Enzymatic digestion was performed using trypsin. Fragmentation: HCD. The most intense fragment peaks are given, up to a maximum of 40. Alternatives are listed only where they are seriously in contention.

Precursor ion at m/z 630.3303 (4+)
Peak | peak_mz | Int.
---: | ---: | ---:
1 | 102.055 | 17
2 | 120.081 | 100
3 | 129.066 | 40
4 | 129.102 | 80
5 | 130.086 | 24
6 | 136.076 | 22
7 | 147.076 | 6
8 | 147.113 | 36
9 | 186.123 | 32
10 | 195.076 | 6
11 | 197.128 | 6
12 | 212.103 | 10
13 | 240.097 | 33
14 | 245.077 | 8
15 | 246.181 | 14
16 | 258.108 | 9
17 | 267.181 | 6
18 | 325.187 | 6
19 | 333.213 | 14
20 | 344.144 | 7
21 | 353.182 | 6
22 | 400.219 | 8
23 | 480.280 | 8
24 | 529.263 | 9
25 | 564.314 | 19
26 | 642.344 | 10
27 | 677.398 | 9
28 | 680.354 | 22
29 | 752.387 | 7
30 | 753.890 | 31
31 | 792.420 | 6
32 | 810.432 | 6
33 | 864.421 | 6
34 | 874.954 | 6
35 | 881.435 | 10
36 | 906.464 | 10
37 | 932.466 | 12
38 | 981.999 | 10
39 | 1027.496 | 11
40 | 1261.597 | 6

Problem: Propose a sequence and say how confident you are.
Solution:
1) EQIGKVDEIFGQLRDFYFSVK: 99%

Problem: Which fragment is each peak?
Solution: 102.055 (a1+) | 120.081 (imm F) | 129.102 (y1-H2O+) | 130.086 (y1-NH3+) | 136.076 (imm Y) | 147.113 (y1+) | 186.123 (int. GK) | 240.097 (b2-H2O+) | 245.077 (int. DE) | 246.181 (y2+) | 258.108 (b2+) | 333.213 (y3+) | 344.144 (int. VDE) | 353.182 (b3-H2O+) | 400.219 (int. GKVD) | 480.280 (y4+) | 680.354 (y11++) | 752.387 (b7-H2O+) | 753.890 (y12++) | 810.432 (y13++) | 874.954 (y14++) | 881.435 (b8-H2O+) | 932.466 (y15++) | 981.999 (y16++)

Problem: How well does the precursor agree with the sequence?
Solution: From the calculated m/z, 630.3299, an error of +0.7 ppm follows.

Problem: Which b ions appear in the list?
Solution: b2.

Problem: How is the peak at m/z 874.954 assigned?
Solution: The ion y14++ gives the peak at m/z 874.954; it corresponds to the last 14 residues (EIFGQLRDFYFSVK), charge 2+.

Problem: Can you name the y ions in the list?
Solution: y1, y2, y3, y4, y11, y12, y13, y14, y15 and y16.